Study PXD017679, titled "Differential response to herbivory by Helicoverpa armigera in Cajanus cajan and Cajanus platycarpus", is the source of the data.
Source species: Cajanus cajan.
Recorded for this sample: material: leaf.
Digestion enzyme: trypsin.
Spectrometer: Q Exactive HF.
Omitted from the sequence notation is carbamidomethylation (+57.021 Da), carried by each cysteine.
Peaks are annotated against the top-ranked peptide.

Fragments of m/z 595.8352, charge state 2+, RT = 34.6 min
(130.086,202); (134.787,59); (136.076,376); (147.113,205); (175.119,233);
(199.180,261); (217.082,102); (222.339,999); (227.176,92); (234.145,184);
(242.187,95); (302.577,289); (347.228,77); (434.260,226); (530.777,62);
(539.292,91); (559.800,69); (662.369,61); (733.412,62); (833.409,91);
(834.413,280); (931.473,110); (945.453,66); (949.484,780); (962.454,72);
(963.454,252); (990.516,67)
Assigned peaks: 147.113 is y1 | 234.145 is y2 | 347.228 is y3 | 434.260 is y4 | 662.369 is y6 | 733.412 is y7 | 949.484 is y9 | 539.292 is y10^2 | 242.187 is b2 | 130.086 is y1-17 | 931.473 is y9-18 | 530.777 is y10-17^2
Call: LKSEAEVSLSK
Est. probability: 99%
Molecular formula: C51H91N13O19
Matched intensity: 39%
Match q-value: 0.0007
Taxon: Cajanus cajan
Stretches of unproven order: S3-E4, E6-V7